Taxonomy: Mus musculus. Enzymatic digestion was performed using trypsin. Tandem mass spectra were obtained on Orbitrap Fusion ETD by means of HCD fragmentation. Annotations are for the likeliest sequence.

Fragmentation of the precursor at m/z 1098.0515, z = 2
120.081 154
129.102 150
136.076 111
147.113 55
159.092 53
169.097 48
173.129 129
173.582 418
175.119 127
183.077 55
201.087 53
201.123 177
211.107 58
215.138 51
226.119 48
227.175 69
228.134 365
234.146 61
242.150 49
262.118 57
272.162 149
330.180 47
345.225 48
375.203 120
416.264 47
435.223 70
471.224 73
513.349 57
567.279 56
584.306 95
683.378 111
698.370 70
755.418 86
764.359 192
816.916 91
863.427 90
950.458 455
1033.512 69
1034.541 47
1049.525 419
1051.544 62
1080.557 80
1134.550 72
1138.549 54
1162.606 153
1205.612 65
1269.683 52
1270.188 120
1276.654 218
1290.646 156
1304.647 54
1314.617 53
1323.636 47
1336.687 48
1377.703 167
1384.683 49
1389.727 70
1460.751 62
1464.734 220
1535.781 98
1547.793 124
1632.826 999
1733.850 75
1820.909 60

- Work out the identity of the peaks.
  m/z 175.12: y1 +R
m/z 345.23: y3 +GL
m/z 416.26: y4 +A
m/z 764.36: y7 +C(+45.99)QA
m/z 863.43: y8 +V
m/z 950.46: y9 +S
m/z 1049.53: y10 +V
m/z 1162.61: y11 +I
m/z 1276.65: y12 +N
m/z 1377.70: y13 +T
m/z 1464.73: y14 +S
m/z 1535.78: y15 +A
m/z 1632.83: y16 +P
m/z 816.92: y16++
m/z 1733.85: y17 +T
m/z 1820.91: y18 +S
m/z 228.13: b2 +LN
m/z 375.20: b3 +F
m/z 1033.51: b10
m/z 211.11: b2-NH3
m/z 169.10: int PA
m/z 242.15: int AGL
m/z 262.12: int NF
m/z 471.22: int PASTN
m/z 584.31: int PASTNI
m/z 120.08: immonium F

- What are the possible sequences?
  LNFSTPASTNIVSVC(+45.99)QAAGLR, very high, 99%